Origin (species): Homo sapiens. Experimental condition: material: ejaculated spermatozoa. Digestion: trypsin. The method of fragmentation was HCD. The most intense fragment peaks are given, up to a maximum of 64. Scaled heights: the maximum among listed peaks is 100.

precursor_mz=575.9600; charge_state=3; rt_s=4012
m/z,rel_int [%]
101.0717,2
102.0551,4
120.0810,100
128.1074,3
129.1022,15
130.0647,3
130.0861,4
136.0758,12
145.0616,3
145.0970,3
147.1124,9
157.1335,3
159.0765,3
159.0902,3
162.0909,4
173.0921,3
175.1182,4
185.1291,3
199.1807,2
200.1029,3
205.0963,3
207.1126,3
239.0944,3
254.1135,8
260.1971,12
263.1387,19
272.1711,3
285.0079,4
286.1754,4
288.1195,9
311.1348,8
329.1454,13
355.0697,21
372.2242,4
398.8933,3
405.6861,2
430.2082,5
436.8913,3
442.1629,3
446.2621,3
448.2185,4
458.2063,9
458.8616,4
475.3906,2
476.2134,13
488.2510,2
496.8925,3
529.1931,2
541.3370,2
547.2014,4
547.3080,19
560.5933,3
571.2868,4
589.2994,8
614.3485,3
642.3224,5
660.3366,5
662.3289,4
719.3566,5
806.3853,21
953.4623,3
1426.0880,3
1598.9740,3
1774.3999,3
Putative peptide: [Acetyl]-TQGFLALFSGDTGEIK (99%)
Chemical formula: C78H120N18O26
Mass error: -2.3 ppm
Explained intensity: 67%
Cleavages seen: 12 of 15
Taxon: Homo sapiens
Annotated peaks: 101.0717 (imm Q); 102.0551 (imm E); 120.0810 (imm F); 129.1022 (y1-H2O); 130.0861 (y1-NH3); 145.0616 (internal SG); 147.1124 (y1); 157.1335 (internal LA-CO); 159.0765 (internal TG); 185.1291 (internal LA); 205.0963 (internal GF); 254.1135 (b2-H2O); 260.1971 (y2); 288.1195 (internal TGE); 311.1348 (b3-H2O); 329.1454 (b3); 446.2621 (y4); 448.2185 (a4); 458.2063 (b4-H2O); 476.2134 (b4); 547.3080 (y5); 571.2868 (b5-H2O); 589.2994 (b5); 642.3224 (b6-H2O); 660.3366 (b6); 662.3289 (y6); 719.3566 (y7); 806.3853 (y8); 953.4623 (y9)